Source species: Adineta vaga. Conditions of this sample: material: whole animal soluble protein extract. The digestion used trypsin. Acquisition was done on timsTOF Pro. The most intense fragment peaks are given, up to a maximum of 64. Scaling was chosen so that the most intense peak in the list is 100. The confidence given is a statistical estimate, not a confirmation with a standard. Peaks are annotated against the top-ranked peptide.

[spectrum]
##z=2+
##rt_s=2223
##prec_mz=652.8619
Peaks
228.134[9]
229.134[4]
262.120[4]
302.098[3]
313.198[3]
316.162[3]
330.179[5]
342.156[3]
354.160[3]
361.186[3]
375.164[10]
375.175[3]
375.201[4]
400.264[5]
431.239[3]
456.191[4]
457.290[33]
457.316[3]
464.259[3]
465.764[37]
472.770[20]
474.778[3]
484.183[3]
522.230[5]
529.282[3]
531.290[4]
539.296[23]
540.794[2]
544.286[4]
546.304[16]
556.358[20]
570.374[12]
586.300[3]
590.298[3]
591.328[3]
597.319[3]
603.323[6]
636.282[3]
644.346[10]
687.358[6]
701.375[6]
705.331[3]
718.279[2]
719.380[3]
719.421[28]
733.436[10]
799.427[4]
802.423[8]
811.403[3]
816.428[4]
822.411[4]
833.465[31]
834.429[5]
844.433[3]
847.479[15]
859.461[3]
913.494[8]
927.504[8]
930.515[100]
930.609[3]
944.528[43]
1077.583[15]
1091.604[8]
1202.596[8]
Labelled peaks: y8 (930.515), y8^2 (465.764), y4 (457.290), y7 (833.465), y6 (719.421), y9^2 (539.296), y5 (556.358), y9 (1077.583), prec-17^2 (644.346), b2 (228.134), y8-17 (913.494), internal PNYVGR (687.358), y3 (400.264), b3 (375.201), y7-17 (816.428), b9^2 (531.290), internal NF (262.120), internal VGR (313.198), b5 (586.300)
Potential peptides:
#1 INFPNYVGRPK (prob. 99%)
Calculated monoisotopic mass: 1303.7037 Da
Explained intensity: 56%
Bonds covered: 8 of 10
Order taken from the database: I1-N2, P10-K11